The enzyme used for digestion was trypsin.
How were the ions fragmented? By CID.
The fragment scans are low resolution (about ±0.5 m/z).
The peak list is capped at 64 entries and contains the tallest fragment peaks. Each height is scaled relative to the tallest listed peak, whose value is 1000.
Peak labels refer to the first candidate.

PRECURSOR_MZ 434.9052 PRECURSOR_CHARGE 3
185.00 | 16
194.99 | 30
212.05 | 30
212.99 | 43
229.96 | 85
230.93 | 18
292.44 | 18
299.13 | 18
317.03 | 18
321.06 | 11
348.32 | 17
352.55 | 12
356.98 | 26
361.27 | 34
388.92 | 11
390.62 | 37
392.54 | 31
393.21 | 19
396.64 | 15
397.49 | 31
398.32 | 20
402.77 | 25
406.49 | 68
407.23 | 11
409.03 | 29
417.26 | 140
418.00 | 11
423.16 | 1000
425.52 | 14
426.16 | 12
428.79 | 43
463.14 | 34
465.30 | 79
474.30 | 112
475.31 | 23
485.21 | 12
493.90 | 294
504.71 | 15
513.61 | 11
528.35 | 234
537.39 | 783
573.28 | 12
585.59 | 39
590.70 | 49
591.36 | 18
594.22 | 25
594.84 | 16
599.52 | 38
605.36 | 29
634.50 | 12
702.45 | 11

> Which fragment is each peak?
ion	m/z
y3	361.27
y4	474.30
y8^2	465.30
y9^2	493.90
y10^2	537.39
y11^2	594.22
b2	229.96
y10-H2O^2	528.35
b2-H2O	212.05
b2-NH3	212.99
a5	417.26
y4+i	475.31

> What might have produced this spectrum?
DNSGAREVLTIK, probability 99%

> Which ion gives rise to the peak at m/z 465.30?
The ion y8^2 gives the peak at m/z 465.30; it corresponds to the last 8 residues (AREVLTIK), charge 2+.

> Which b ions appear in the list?
b2.

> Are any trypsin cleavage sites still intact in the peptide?
1, namely after R6.